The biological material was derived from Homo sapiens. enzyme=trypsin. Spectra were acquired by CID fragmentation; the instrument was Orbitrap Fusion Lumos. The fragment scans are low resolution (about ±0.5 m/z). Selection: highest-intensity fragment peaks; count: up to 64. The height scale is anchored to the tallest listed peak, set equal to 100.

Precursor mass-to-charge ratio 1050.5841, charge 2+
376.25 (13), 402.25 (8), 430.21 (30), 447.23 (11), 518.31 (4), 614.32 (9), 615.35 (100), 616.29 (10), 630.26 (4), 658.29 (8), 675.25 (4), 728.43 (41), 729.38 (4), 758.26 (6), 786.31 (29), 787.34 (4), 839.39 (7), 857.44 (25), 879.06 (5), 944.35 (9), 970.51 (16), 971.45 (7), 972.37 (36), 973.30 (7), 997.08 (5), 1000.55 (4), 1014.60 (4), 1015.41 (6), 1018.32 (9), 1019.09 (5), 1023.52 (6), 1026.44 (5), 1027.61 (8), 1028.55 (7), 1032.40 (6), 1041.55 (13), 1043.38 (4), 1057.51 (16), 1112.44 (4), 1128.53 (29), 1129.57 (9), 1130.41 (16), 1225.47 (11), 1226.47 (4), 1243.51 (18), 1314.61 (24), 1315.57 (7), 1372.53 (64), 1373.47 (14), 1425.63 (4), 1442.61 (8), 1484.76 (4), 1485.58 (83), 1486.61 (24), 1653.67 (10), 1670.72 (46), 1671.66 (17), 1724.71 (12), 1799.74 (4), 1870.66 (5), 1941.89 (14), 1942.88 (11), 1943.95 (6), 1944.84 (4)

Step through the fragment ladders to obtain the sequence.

The precursor ion at m/z 1050.5841 carries charge 2+, so its neutral mass is 2099.154 Da.

y ladder, read from the C-terminal end, beginning with water plus a proton (19.018):
y1 376.25: +357.23 = K(+229.16)
y2 447.23: +70.98 = A
y3 518.31: +71.08 = A
y4 615.35: +97.04 = P
y5 728.43: +113.08 = L/I
y6 857.44: +129.01 = E
y7 970.51: +113.07 = L/I
y8 1057.51: +87.00 = S
y9 1128.53: +71.02 = A
y10 1314.61: +186.08 = W
y11 1442.61: +128.00 = Q
y13 1670.72: +228.11 = a mass that would fit D + L/I, or E + V, or M + P, or N + N
y14 1799.74: +129.02 = E
Gap between the last y ion and the whole peptide (MH+): 300.42 = A with the terminal +229.16

The b-ion series, read from the N-terminus, with a start of 1.007 (one proton):
b2 430.21: +429.20 = a mass that would fit A + E, or L/I + S, or T + V, after taking off the terminal +229.16
b4 658.29: +228.08 = a mass that would fit D + L/I, or E + V, or M + P, or N + N
b5 786.31: +128.02 = Q
b6 972.37: +186.06 = W
b7 1043.38: +71.01 = A
b8 1130.41: +87.03 = S
b9 1243.51: +113.10 = L/I
b10 1372.53: +129.02 = E
b11 1485.58: +113.05 = L/I
b13 1653.67: +168.09 = a mass that would fit A + P
b14 1724.71: +71.04 = A
Spacing between the final b ion and MH+ minus water: 357.44 = K(+229.16)

Combined: [TMT6plex]-AE[228.08]QWASLELPAAK[TMT6plex]. These steps give only the mass of each gap. Mass does not tell L from I, so L stands for either.

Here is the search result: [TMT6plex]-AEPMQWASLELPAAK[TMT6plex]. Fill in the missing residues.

228.08: PM, 228.093 by calculation
Whole peptide: calculated 2099.149 Da, measured 2099.154.

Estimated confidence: confident
Fragment annotation: y1 (376.25), y2 (447.23), y3 (518.31), y4 (615.35), y5 (728.43), y6 (857.44), y7 (970.51), y8 (1057.51), y9 (1128.53), y10 (1314.61), y11 (1442.61), y13 (1670.72), y14 (1799.74), b2 (430.21), b4 (658.29), b5 (786.31), b6 (972.37), b7 (1043.38), b8 (1130.41), b9 (1243.51), b10 (1372.53), b11 (1485.58), b13 (1653.67), b14 (1724.71), y6-H2O (839.39), y11-NH3 (1425.63), b7-NH3 (1026.44), b8-H2O (1112.44), b9-H2O (1225.47), a2 (402.25), a4 (630.26), a5 (758.26), a6 (944.35), a7 (1015.41), parent-H2O++ (1041.55), y4 isotope (616.29), y5 isotope (729.38), y7 isotope (971.45), b6 isotope (973.30), y9 isotope (1129.57), y10 isotope (1315.57), b10 isotope (1373.47), b11 isotope (1486.61), y13 isotope (1671.66)